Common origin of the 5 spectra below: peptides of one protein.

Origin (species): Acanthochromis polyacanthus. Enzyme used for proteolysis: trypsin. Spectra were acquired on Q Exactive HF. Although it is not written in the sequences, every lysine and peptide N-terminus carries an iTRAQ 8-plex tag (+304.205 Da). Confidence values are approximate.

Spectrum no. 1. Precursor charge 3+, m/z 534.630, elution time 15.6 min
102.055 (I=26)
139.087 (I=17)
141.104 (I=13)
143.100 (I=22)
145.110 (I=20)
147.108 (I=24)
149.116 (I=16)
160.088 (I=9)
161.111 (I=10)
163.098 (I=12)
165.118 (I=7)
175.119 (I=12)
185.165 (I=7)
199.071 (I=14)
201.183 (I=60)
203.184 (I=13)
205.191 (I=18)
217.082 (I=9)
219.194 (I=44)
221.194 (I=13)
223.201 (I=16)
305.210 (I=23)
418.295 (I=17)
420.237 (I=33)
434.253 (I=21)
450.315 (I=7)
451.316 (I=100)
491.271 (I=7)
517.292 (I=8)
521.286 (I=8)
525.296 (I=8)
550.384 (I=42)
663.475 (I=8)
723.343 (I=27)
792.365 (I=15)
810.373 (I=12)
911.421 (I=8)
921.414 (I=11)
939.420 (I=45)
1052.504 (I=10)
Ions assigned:
mz,ion
451.316,y1 +K
550.384,y2 +V
663.475,y3 +L
420.237,b1 +D
521.286,b2 +T
723.343,b4 +SD
810.373,b5 +S
939.420,b6 +E
1052.504,b7 +L
792.365,b5-18
921.414,b6-18
911.421,a6
102.055,imm. E
305.210,whole tag
Peptide: DTSDSELVK
ID confidence: confident, 99%
Alternatives: nothing close

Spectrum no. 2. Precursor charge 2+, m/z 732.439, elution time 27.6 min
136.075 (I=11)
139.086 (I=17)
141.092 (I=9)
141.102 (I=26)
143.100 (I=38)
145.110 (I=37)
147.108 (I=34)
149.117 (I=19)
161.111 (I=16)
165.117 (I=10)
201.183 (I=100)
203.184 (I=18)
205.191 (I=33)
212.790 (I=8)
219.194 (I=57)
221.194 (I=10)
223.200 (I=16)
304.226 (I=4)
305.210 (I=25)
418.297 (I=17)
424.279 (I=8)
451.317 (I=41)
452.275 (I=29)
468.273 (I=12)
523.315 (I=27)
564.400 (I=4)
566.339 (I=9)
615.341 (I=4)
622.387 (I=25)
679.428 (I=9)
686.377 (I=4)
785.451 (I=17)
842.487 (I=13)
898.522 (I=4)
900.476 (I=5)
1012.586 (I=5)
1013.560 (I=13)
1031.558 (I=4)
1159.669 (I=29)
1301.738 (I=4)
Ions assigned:
mz,ion
451.317,y1 +K
566.339,y2 +D
679.428,y3 +I
842.487,y4 +Y
1012.586,y6 +AV
452.275,b1 +F
523.315,b2 +A
622.387,b3 +V
785.451,b4 +Y
898.522,b5 +I
1013.560,b6 +D
424.279,a1
136.075,imm. Y
305.210,whole tag
Peptide: FAVYIDK
ID confidence: confident, 99%
Alternatives: nothing close

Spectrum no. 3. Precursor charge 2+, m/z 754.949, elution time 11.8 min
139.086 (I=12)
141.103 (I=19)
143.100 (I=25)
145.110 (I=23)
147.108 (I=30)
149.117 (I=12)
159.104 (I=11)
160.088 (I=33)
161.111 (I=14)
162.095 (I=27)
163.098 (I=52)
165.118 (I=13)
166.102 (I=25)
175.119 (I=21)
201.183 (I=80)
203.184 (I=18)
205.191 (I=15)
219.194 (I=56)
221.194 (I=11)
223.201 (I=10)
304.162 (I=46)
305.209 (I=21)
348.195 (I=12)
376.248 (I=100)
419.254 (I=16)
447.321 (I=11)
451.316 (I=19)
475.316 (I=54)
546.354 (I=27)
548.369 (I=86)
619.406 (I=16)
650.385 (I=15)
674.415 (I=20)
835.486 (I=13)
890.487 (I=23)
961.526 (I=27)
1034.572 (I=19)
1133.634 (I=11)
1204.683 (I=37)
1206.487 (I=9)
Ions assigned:
mz,ion
451.316,y1 +K
548.369,y2 +P
619.406,y3 +A
835.486,y5 +SE
1034.572,y7 +AQ
1133.634,y8 +V
376.248,b1 +A
475.316,b2 +V
546.354,b3 +A
674.415,b4 +Q
890.487,b6 +SE
961.526,b7 +A
447.321,a2
305.209,whole tag
Peptide: AVAQSEAPK
ID confidence: confident, 99%
Alternatives: nothing close

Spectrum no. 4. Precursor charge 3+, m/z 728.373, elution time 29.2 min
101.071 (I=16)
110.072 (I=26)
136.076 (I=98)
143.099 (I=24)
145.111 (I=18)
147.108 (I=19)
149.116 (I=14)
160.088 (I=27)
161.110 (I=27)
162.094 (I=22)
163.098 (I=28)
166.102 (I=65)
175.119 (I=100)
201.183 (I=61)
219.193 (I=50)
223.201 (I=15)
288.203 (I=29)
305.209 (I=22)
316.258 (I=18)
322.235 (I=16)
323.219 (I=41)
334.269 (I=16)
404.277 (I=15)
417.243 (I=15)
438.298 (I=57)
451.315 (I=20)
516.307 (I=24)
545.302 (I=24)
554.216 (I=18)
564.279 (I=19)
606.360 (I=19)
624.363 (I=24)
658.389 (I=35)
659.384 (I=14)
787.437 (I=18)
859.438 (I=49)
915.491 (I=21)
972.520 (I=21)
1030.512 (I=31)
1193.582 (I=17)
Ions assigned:
mz,ion
175.119,y1 +R
288.203,y2 +L
417.243,y3 +E
545.302,y4 +Q
658.389,y5 +L
787.437,y6 +E
915.491,y7 +Q
1030.512,y8 +D
1193.582,y9 +Y
516.307,b2-18
859.438,b5-18
972.520,b6-18
101.071,imm. Q
136.076,imm. Y
Peptide: TQLDDLYDQELQELR
ID confidence: confident, 99%
Alternatives: nothing close

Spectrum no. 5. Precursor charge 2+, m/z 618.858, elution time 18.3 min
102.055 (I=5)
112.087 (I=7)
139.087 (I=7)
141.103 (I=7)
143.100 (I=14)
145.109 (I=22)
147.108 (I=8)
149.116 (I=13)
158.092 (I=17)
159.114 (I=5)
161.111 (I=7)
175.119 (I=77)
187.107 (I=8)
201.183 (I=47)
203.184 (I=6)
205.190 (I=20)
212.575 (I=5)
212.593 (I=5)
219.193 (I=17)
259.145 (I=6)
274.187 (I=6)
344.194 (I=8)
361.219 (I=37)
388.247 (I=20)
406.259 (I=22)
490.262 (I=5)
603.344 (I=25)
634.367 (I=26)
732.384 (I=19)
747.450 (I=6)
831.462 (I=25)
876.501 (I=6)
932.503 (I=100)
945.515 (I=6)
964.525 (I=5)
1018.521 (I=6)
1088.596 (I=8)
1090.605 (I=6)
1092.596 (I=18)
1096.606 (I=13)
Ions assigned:
mz,ion
175.119,y1 +R
274.187,y2 +V
361.219,y3 +S
490.262,y4 +E
603.344,y5 +L
732.384,y6 +E
831.462,y7 +V
406.259,b1 +T
634.367,b3 +VE
747.450,b4 +L
876.501,b5 +E
158.092,y1-17
344.194,y3-17
945.515,b6-18
159.114,int(SV-28)
187.107,int(SV)
102.055,imm. E
112.087,imm. R-17
Peptide: TVELESVR
ID confidence: confident, 99%
Alternatives: nothing close

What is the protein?
Neurofilament medium chain a (A0A3Q1HS12).

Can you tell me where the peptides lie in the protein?
FAVYIDK (105-111), TQLDDLYDQELQELR (137-151), DTSDSELVK (202-210), TVELESVR (321-328), AVAQSEAPK (673-681).

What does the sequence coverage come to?
Out of 908 residues, 48; that is 5%.